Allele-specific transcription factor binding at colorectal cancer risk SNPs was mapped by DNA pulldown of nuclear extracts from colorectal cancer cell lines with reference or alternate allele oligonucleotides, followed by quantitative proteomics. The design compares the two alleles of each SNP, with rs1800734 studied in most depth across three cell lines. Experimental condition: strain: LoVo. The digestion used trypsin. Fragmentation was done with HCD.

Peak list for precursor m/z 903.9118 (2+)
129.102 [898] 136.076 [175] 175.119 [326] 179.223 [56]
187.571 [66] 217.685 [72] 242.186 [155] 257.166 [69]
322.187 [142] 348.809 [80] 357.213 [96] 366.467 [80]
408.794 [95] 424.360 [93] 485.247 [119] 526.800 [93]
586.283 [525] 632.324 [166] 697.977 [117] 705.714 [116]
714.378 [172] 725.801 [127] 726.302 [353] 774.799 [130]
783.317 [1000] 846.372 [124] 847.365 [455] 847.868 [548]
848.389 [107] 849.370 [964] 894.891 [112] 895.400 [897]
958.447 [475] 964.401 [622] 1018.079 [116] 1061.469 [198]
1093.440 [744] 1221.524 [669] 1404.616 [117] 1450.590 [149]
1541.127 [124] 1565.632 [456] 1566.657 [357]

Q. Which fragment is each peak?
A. 175.12 [y1 +R], 322.19 [y2 +F], 485.25 [y3 +Y], 632.32 [y4 +F], 849.37 [y6 +GC(+57.02)], 964.40 [y7 +D], 1093.44 [y8 +E], 1221.52 [y9 +K], 1450.59 [y11 +ND], 725.80 [y11++], 1565.63 [y12 +D], 783.32 [y12++], 847.37 [y13++ +K], 242.19 [b2 +IK], 357.21 [b3 +D], 586.28 [b5 +ND], 714.38 [b6 +K], 958.45 [b8 +ED], 774.80 [y12-NH3++], 895.40 [prec-NH3++], 136.08 [immonium Y], 847.87 [y13++ M+1]

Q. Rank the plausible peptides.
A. IKDNDKEDGC(+57.02)FYFR (very strong)